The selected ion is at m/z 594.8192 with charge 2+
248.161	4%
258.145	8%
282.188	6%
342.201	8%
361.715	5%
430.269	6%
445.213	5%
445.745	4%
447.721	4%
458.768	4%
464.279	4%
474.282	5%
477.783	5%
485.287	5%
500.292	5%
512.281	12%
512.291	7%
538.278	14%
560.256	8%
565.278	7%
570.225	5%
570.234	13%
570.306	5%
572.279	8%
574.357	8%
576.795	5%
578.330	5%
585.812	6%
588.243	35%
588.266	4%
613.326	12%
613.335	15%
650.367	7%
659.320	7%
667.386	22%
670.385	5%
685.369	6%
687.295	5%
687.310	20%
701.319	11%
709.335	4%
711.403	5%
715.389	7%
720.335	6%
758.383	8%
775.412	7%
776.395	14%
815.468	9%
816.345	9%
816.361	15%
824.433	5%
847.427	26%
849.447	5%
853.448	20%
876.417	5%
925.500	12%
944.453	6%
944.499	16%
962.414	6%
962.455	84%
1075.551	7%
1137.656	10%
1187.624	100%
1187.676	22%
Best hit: LIDAYTHVQ[Deamidated]K [strong]
Modified residues: deamidation on Q9
Formula: C54H85N13O17
Calculated mass: 1187.6186 Da
Precursor error: +4.4 ppm
Cleavages seen: 6 of 9
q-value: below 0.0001
Precursor neutral mass: 1187.624 Da
Assignments: 512.281 y4, 613.326 y5 +T, 776.395 y6 +Y, 847.427 y7 +A, 962.455 y8 +D, 1075.551 y9 +I, 538.278 y9^2+, 342.201 b3 +LID, 258.145 y2-H2O, 758.383 y6-H2O, 944.453 y8-H2O, 585.812 parent-H2O^2+

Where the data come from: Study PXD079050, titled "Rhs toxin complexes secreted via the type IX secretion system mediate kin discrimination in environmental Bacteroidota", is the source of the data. The sample material stems from Chryseobacterium nematophagum. The peptides result from digestion with trypsin. The mass spectrometer used for acquisition was timsTOF HT.